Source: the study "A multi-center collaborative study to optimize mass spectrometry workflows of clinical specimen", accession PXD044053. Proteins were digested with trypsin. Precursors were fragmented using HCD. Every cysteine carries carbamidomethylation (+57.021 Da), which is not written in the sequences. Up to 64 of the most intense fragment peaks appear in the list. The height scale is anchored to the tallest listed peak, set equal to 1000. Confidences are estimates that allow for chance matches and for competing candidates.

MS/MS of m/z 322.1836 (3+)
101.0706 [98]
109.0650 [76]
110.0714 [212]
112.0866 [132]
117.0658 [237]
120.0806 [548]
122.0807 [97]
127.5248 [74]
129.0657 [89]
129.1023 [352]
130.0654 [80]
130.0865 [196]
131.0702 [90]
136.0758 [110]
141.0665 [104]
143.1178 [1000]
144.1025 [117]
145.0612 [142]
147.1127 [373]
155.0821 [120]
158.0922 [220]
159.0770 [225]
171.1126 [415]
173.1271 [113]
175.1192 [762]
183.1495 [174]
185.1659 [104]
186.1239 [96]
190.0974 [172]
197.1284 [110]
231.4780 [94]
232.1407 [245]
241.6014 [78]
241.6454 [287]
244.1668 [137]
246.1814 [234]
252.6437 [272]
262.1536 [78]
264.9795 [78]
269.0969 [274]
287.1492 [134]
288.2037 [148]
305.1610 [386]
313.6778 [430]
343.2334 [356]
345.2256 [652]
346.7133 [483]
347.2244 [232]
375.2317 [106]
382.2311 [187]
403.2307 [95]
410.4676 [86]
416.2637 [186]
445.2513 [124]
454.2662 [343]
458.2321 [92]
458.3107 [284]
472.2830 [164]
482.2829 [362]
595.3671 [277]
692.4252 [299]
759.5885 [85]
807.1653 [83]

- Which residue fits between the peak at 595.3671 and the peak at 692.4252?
  Between the peaks lies a gap of 97.0581, matching proline (P), for which the residue mass is 97.0528.

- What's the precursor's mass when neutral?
  Neutral mass: 963.529 Da; formula: (m/z − 1.00728) × 3.

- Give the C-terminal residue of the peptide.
  Arginine, R.

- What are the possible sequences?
  - SGGAPLHLGR (prob. 99%)

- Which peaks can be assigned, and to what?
  175.1192  y1+ +R
232.1407  y2+ +G
345.2256  y3+ +L
482.2829  y4+ +H
241.6454  y4++
595.3671  y5+ +L
692.4252  y6+ +P
346.7133  y6++
382.2311  y7++ +A
145.0612  b2+ +SG
158.0922  y1-NH3+
117.0658  a2+
110.0714  imm H
112.0866  imm R-NH3

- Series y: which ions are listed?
  y1, y2, y3, y4, y5, y6 and y7.

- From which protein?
  G-protein coupled receptor 37-like 1 (GPR37L1, O60883), residues 23 to 32.

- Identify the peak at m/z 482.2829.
  That peak, m/z 482.2829, is y4+: the last 4 residues (HLGR), charge 1+.